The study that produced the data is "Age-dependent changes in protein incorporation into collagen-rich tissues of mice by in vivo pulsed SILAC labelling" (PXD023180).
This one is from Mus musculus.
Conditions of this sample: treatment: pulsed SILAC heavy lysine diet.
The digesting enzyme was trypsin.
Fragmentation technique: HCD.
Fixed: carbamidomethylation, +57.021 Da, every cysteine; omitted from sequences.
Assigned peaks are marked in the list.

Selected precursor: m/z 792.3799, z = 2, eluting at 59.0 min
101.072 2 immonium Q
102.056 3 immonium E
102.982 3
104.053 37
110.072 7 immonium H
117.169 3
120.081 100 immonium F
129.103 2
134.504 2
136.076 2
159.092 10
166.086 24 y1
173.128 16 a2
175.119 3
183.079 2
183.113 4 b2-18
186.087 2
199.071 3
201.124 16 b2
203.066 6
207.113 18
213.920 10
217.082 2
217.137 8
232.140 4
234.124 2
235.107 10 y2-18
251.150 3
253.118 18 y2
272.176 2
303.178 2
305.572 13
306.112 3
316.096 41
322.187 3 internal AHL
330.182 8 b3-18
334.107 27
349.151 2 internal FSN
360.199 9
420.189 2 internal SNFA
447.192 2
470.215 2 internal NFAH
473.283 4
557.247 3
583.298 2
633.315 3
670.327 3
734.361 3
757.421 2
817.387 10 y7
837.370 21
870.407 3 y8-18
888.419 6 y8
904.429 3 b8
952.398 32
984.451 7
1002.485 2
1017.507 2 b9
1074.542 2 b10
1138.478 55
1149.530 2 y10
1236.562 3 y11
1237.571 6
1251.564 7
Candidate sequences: {"LSFSNFAHLGQESF": 0.99}
Modified residues: none
Elemental formula: C73H102N18O22
Monoisotopic mass: 1582.7416 Da
Precursor error: +2.3 ppm
Share of listed intensity explained: 40%
Neutral mass: 1582.745 Da
Specificity: one end was not made by the enzyme
Order not fixed by the main ion series: L1-S2, N5-F6, Q11-E12